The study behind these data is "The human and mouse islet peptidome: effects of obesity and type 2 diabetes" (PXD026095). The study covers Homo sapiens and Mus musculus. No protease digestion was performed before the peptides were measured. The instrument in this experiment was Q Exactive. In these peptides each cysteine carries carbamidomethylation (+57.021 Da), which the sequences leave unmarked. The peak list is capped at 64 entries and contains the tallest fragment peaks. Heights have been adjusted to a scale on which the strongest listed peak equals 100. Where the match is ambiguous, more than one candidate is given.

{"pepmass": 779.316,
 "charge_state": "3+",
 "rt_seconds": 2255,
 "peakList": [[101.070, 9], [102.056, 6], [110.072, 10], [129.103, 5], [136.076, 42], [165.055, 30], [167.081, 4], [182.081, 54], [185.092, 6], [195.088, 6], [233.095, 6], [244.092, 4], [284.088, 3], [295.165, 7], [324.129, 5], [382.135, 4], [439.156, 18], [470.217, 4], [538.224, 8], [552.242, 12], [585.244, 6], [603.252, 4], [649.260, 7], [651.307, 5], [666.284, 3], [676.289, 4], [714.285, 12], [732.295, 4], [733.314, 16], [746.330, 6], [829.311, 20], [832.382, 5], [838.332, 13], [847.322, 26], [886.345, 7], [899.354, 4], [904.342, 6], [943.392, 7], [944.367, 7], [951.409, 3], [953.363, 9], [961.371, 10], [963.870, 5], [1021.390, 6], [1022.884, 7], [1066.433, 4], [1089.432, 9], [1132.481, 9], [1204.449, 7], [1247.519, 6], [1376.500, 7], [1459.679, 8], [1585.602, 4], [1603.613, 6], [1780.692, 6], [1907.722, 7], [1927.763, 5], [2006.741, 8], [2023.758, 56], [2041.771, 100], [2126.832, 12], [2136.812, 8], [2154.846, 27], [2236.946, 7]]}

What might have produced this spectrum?
#1 EMARDEDGGQDGDQVGHEDLY [99%]

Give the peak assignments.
{"182.081": "y1", "295.165": "y2", "676.289": "y5", "733.314": "y6", "832.382": "y7", "1132.481": "y10", "1247.519": "y11", "603.252": "b5", "732.295": "b6", "847.322": "b7", "904.342": "b8", "961.371": "b9", "1089.432": "b10", "1204.449": "b11", "1376.500": "b13", "1603.613": "b15", "899.354": "b17^2", "963.870": "b18^2", "2041.771": "b19", "1021.390": "b19^2", "2154.846": "b20", "470.217": "b4-H2O", "585.244": "b5-H2O", "714.285": "b6-H2O", "829.311": "b7-H2O", "1585.602": "b15-H2O", "1780.692": "b17-NH3", "2023.758": "b19-H2O", "102.056": "a1", "233.095": "a2", "195.088": "GH internal", "244.092": "QD internal", "324.129": "GHE internal", "382.135": "HED internal", "439.156": "GHED internal", "101.070": "imm. Q", "110.072": "imm. H", "136.076": "imm. Y"}

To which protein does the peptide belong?
Proenkephalin-B (Pdyn, O35417, Mus musculus), residues 179 to 199.

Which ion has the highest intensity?
At m/z 2041.771: b19, corresponding to the first 19 residues (EMARDEDGGQDGDQVGHED), charge 1+.

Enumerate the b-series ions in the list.
b5, b6, b7, b8, b9, b10, b11, b13, b15, b17, b18, b19 and b20.